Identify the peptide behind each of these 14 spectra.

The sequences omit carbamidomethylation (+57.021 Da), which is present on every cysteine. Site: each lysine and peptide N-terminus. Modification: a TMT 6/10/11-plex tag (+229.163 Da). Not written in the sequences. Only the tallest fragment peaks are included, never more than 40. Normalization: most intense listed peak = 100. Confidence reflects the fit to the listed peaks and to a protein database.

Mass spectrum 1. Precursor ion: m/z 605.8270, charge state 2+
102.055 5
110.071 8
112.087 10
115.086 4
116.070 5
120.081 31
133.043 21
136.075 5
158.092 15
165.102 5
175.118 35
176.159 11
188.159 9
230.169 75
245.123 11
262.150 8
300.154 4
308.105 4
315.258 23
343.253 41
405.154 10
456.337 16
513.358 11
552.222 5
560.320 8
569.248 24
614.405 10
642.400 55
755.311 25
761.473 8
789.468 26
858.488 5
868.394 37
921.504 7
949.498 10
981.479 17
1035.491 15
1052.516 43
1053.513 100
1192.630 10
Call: LLGEFCSR
P(correct): 0.99
Mods: only the fixed ones
Intensity explained: 68%
Species: Nematostella vectensis
Residues whose order the peaks leave open: none
Ions assigned: 102.06 (Imm-E) | 112.09 (Imm-R-NH3) | 120.08 (Imm-F) | 133.04 (Imm-C(cam)) | 158.09 (y1-NH3) | 175.12 (y1) | 230.17 (cleaved tag) | 245.12 (y2-NH3) | 262.15 (y2) | 300.15 (int LGE) | 308.11 (int FC) | 315.26 (a1) | 343.25 (b1) | 405.15 (y3-NH3) | 456.34 (b2) | 513.36 (b3) | 552.22 (y4-NH3) | 569.25 (y4) | 614.41 (a4) | 642.40 (b4) | 755.31 (y6) | 761.47 (a5) | 789.47 (b5) | 868.39 (y7) | 921.50 (a6) | 949.50 (b6)

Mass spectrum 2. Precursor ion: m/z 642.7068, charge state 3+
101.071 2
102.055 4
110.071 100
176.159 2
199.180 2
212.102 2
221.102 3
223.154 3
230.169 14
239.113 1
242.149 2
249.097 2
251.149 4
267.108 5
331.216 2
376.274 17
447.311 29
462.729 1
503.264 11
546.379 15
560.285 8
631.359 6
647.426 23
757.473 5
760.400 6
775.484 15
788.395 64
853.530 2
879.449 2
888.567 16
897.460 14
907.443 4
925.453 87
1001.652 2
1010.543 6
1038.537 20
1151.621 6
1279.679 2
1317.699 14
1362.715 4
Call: TGDGVEHLLQTVAK
P(correct): 0.99
Mods: only the fixed ones
Intensity explained: 94%
Species: Nematostella vectensis
Residues whose order the peaks leave open: G2-D3, V5-E6
Ions assigned: 101.07 (Imm-Q) | 102.06 (Imm-E) | 110.07 (Imm-H) | 223.15 (int HL-CO) | 230.17 (cleaved tag) | 239.11 (int EH-CO) | 242.15 (int LQ) | 249.10 (int EH-H2O) | 251.15 (int HL) | 267.11 (int EH) | 331.22 (b1) | 376.27 (y1) | 447.31 (y2) | 503.26 (b3) | 546.38 (y3) | 560.29 (b4) | 647.43 (y4) | 757.47 (y5-H2O) | 760.40 (a6) | 775.48 (y5) | 788.40 (b6) | 888.57 (y6) | 897.46 (a7) | 907.44 (b7-H2O) | 925.45 (b7) | 1001.65 (y7) | 1010.54 (a8) | 1038.54 (b8) | 1151.62 (b9) | 1279.68 (b10) | 1362.72 (b11-H2O)

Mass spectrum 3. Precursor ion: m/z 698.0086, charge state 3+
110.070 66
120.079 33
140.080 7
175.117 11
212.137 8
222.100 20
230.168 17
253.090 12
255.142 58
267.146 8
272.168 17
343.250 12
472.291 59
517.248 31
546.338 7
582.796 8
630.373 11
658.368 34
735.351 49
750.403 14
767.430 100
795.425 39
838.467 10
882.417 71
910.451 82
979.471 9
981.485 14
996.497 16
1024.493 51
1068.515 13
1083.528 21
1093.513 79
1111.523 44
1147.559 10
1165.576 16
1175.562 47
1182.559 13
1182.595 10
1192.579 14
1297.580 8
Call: IEWHDNSVFFAGGMPR
P(correct): 0.99
Mods: only the fixed ones
Intensity explained: 85%
Species: Nematostella vectensis
Residues whose order the peaks leave open: F10-A11, G12-M14
Ions assigned: 110.07 (Imm-H) | 120.08 (Imm-F) | 175.12 (y1) | 230.17 (cleaved tag) | 253.09 (int HD) | 255.14 (y2-NH3) | 272.17 (y2) | 343.25 (b1) | 472.29 (b2) | 517.25 (y5) | 630.37 (a3) | 658.37 (b3) | 735.35 (y7) | 767.43 (a4) | 795.43 (b4) | 882.42 (y8) | 910.45 (b5) | 981.49 (y9) | 996.50 (a6) | 1024.49 (b6) | 1068.52 (y10) | 1083.53 (a7) | 1093.51 (b7-H2O) | 1111.52 (b7) | 1182.56 (y11) | 1192.58 (b8-H2O) | 1297.58 (y12)

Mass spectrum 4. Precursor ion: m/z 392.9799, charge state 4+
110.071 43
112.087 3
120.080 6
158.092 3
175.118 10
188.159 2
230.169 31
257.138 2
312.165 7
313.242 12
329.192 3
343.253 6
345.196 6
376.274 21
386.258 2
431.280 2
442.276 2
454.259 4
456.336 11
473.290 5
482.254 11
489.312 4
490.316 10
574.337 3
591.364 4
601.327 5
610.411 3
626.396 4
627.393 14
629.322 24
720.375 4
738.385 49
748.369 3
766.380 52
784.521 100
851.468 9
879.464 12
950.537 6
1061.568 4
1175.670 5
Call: DHFHLVTNK
P(correct): 0.99
Mods: only the fixed ones
Intensity explained: 59%
Species: Nematostella vectensis
Residues whose order the peaks leave open: none
Ions assigned: 110.07 (Imm-H) | 120.08 (Imm-F) | 230.17 (cleaved tag) | 345.20 (b1) | 376.27 (y1) | 454.26 (a2) | 473.29 (y2-NH3) | 482.25 (b2) | 490.32 (y2) | 574.34 (y3-NH3) | 591.36 (y3) | 601.33 (a3) | 629.32 (b3) | 738.39 (a4) | 748.37 (b4-H2O) | 766.38 (b4) | 851.47 (a5) | 879.46 (b5) | 1061.57 (b7-H2O)

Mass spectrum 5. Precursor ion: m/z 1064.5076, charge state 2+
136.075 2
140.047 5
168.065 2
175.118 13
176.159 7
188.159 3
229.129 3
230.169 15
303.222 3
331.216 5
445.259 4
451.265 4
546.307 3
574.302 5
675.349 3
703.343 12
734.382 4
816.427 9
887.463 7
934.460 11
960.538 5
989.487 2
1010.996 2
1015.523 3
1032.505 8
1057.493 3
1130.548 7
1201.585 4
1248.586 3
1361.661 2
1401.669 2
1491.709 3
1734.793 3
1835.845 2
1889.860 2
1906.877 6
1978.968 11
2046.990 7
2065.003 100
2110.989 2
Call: TNEELAQDAEAM(ox)EYLR
P(correct): 0.99
Mods: oxidation on M12
Intensity explained: 43%
Species: Nematostella vectensis
Residues whose order the peaks leave open: E10-A11, M12-E13, Y14-L15
Ions assigned: 136.08 (Imm-Y) | 175.12 (y1) | 230.17 (cleaved tag) | 303.22 (a1) | 331.22 (b1) | 445.26 (b2) | 451.27 (y3) | 546.31 (a3) | 574.30 (b3) | 675.35 (a4) | 703.34 (b4) | 734.38 (y6-CH4SO) | 816.43 (b5) | 887.46 (b6) | 934.46 (y8-CH4SO) | 1015.52 (b7) | 1032.51 (p-CH4SO++) | 1130.55 (b8) | 1201.59 (b9) | 1248.59 (y11-CH4SO) | 1361.66 (y12-CH4SO) | 1401.67 (b11)

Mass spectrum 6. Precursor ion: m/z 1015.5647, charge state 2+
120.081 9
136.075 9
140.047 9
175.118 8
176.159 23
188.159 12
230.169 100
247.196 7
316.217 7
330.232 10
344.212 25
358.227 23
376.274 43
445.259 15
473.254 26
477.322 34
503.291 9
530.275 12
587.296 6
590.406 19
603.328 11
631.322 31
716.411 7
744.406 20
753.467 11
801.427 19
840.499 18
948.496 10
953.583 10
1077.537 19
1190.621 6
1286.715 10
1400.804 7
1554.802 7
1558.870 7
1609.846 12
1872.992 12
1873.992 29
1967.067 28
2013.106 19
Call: NEGTIGFEISYLTK
P(correct): 0.99
Mods: only the fixed ones
Intensity explained: 68%
Species: Nematostella vectensis
Residues whose order the peaks leave open: none
Ions assigned: 120.08 (Imm-F) | 136.08 (Imm-Y) | 230.17 (cleaved tag) | 316.22 (a1) | 344.21 (b1) | 376.27 (y1) | 445.26 (a2) | 473.25 (b2) | 477.32 (y2) | 530.28 (b3) | 590.41 (y3) | 603.33 (a4) | 631.32 (b4) | 716.41 (a5) | 744.41 (b5) | 753.47 (y4) | 801.43 (b6) | 840.50 (y5) | 948.50 (b7) | 953.58 (y6) | 1077.54 (b8) | 1190.62 (b9) | 1286.72 (y9)

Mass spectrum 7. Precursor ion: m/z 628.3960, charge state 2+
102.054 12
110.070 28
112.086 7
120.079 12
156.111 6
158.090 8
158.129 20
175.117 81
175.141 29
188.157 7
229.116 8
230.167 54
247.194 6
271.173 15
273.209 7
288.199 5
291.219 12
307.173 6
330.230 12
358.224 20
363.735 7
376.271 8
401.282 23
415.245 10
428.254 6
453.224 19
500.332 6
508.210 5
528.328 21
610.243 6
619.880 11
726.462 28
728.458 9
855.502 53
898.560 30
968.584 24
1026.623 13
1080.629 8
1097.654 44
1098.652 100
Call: QGLVVELLR
P(correct): 0.99
Mods: only the fixed ones
Intensity explained: 56%
Species: Nematostella vectensis
Residues whose order the peaks leave open: none
Ions assigned: 102.05 (Imm-E) | 112.09 (Imm-R-NH3) | 158.09 (y1-NH3) | 175.12 (y1) | 229.12 (int VE) | 230.17 (cleaved tag) | 271.17 (y2-NH3) | 288.20 (y2) | 330.23 (a1) | 358.22 (b1) | 401.28 (y3) | 415.25 (b2) | 500.33 (a3) | 528.33 (b3) | 619.88 (p-NH3++) | 726.46 (b5) | 728.46 (y6) | 855.50 (b6) | 898.56 (y8) | 968.58 (b7)

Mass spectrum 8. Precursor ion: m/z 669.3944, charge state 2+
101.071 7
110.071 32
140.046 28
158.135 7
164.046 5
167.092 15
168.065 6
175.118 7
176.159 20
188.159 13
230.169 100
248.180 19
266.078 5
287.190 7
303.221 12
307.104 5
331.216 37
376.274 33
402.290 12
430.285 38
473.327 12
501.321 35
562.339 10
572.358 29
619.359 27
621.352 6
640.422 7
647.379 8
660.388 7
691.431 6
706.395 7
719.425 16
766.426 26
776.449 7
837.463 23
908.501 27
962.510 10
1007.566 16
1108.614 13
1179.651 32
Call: TVAAFGGEK
P(correct): 0.99
Mods: only the fixed ones
Intensity explained: 66%
Species: Nematostella vectensis
Residues whose order the peaks leave open: G7-E8
Ions assigned: 230.17 (cleaved tag) | 303.22 (a1) | 331.22 (b1) | 376.27 (y1) | 402.29 (a2) | 430.29 (b2) | 473.33 (a3) | 501.32 (b3) | 562.34 (y3) | 572.36 (b4) | 619.36 (y4) | 660.39 (p-H2O++) | 691.43 (a5) | 719.43 (b5) | 766.43 (y5) | 776.45 (b6) | 837.46 (y6) | 908.50 (y7) | 962.51 (b8) | 1007.57 (y8)

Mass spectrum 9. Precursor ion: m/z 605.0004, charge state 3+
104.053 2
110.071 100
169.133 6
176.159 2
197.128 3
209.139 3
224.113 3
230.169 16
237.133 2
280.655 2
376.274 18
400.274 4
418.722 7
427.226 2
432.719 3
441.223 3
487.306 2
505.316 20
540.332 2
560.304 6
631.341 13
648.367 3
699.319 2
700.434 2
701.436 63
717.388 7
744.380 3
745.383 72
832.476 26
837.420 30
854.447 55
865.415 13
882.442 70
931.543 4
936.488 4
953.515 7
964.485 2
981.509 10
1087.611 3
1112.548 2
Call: GLCANHVMPVEK
P(correct): 0.99
Mods: only the fixed ones
Intensity explained: 89%
Residues whose order the peaks leave open: G1-L2, P9-V10
Ions assigned: 104.05 (Imm-M) | 110.07 (Imm-H) | 169.13 (int PV-CO) | 197.13 (int PV) | 209.14 (int HV-CO) | 230.17 (cleaved tag) | 237.13 (int HV) | 376.27 (y1) | 400.27 (b2) | 432.72 (b6-H2O++) | 487.31 (y2-H2O) | 505.32 (y2) | 560.30 (b3) | 631.34 (b4) | 701.44 (y4) | 717.39 (a5) | 745.38 (b5) | 832.48 (y5) | 854.45 (a6) | 865.42 (b6-NH3) | 882.44 (b6) | 931.54 (y6) | 953.52 (a7) | 964.49 (b7-NH3) | 981.51 (b7) | 1112.55 (b8)

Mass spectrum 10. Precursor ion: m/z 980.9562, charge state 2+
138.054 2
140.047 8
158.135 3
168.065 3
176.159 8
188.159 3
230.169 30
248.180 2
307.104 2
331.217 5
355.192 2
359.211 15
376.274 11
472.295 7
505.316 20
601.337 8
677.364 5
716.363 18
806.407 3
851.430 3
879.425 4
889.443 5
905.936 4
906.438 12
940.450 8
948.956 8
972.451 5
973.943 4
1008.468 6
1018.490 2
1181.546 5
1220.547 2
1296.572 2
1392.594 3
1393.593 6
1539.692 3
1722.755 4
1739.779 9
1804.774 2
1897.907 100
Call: ELEDYEM(ox)EGDEK
P(correct): 0.99
Mods: oxidation on M7
Intensity explained: 46%
Species: Nematostella vectensis
Residues whose order the peaks leave open: G9-D10
Ions assigned: 230.17 (cleaved tag) | 331.22 (a1) | 359.21 (b1) | 376.27 (y1) | 472.30 (b2) | 505.32 (y2) | 601.34 (b3) | 677.36 (y4) | 716.36 (b4) | 806.41 (y5) | 851.43 (a5) | 879.43 (b5) | 889.44 (y6-CH4SO) | 948.96 (p-CH4SO++) | 1008.47 (b6) | 1018.49 (y7-CH4SO) | 1181.55 (y8-CH4SO) | 1220.55 (b8-CH4SO) | 1296.57 (y9-CH4SO) | 1392.59 (b10-CH4SO)

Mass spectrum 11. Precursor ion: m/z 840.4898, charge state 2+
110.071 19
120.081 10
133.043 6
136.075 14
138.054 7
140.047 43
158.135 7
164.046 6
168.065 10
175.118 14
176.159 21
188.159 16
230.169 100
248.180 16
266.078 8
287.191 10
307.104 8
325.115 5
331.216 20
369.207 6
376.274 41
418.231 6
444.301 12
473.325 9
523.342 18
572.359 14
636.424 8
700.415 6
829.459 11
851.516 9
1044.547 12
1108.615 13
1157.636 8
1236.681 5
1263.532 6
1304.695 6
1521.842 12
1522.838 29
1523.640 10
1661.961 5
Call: TLQGAESQLFK
P(correct): 0.99
Mods: only the fixed ones
Intensity explained: 50%
Species: Nematostella vectensis
Residues whose order the peaks leave open: G4-A5, S7-Q8
Ions assigned: 120.08 (Imm-F) | 230.17 (cleaved tag) | 331.22 (b1) | 376.27 (y1) | 444.30 (b2) | 523.34 (y2) | 572.36 (b3) | 636.42 (y3) | 700.42 (b5) | 829.46 (b6) | 851.52 (y5) | 1044.55 (b8) | 1108.62 (y8) | 1157.64 (b9) | 1236.68 (y9) | 1304.70 (b10)

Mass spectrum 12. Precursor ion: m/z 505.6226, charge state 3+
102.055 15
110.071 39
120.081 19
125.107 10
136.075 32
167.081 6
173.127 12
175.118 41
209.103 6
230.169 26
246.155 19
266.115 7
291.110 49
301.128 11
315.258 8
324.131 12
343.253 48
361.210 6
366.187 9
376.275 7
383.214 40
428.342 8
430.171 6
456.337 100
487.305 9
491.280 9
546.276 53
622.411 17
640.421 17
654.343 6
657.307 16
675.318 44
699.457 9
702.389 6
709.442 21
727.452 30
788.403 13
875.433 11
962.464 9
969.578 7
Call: LLPSSLEYHAR
P(correct): 0.99
Mods: only the fixed ones
Intensity explained: 81%
Species: Nematostella vectensis
Residues whose order the peaks leave open: none
Ions assigned: 102.06 (Imm-E) | 110.07 (Imm-H) | 136.08 (Imm-Y) | 175.12 (y1) | 209.10 (int HA) | 230.17 (cleaved tag) | 246.16 (y2) | 301.13 (int YH) | 315.26 (a1) | 343.25 (b1) | 366.19 (y3-NH3) | 383.21 (y3) | 428.34 (a2) | 430.17 (int EYH) | 456.34 (b2) | 546.28 (y4) | 622.41 (b4-H2O) | 640.42 (b4) | 657.31 (y5-H2O) | 675.32 (y5) | 699.46 (a5) | 709.44 (b5-H2O) | 727.45 (b5) | 788.40 (y6) | 875.43 (y7) | 962.46 (y8) | 969.58 (b7)

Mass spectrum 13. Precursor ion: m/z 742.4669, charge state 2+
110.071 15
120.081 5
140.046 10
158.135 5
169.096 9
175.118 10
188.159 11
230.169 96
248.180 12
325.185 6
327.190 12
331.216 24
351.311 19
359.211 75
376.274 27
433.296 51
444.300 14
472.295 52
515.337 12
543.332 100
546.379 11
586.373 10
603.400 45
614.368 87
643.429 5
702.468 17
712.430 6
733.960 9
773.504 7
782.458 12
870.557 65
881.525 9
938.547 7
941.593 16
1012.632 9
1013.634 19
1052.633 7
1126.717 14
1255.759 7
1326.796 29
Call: ELAAPAVGIGK
P(correct): 0.99
Mods: only the fixed ones
Intensity explained: 80%
Species: Nematostella vectensis
Residues whose order the peaks leave open: none
Ions assigned: 169.10 (int AP) | 230.17 (cleaved tag) | 325.19 (int PAVG) | 331.22 (a1) | 359.21 (b1) | 376.27 (y1) | 433.30 (y2) | 444.30 (a2) | 472.30 (b2) | 515.34 (a3) | 543.33 (b3) | 546.38 (y3) | 586.37 (y4-NH3) | 603.40 (y4) | 614.37 (b4) | 702.47 (y5) | 773.50 (y6) | 782.46 (b6) | 870.56 (y7) | 881.53 (b7) | 938.55 (b8) | 941.59 (y8) | 1012.63 (y9)

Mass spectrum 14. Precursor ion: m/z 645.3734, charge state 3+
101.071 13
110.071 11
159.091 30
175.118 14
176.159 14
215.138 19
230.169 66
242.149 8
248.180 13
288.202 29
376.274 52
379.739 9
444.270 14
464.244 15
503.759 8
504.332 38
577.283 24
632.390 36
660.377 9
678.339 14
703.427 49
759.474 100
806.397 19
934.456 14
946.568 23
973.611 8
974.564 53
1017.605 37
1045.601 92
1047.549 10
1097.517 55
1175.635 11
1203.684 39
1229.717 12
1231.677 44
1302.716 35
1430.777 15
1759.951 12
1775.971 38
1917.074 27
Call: KGDQSAWAQQK
P(correct): 0.99
Mods: only the fixed ones
Intensity explained: 66%
Species: Nematostella vectensis
Residues whose order the peaks leave open: K1-D3
Ions assigned: 101.07 (Imm-Q) | 159.09 (Imm-W) | 230.17 (cleaved tag) | 376.27 (y1) | 444.27 (b4++) | 504.33 (y2) | 632.39 (y3) | 703.43 (y4) | 759.47 (b3) | 946.57 (a5) | 974.56 (b5) | 1017.61 (a6) | 1045.60 (b6) | 1175.64 (y8) | 1203.68 (a7) | 1231.68 (b7) | 1302.72 (b8) | 1430.78 (b9)

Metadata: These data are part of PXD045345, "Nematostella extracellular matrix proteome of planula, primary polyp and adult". Species sampled: Nematostella vectensis. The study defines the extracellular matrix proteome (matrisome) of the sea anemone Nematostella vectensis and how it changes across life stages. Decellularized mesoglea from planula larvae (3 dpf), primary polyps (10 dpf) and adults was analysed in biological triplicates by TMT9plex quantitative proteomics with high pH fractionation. Enzyme: trypsin. Acquisition instrument: Q Exactive.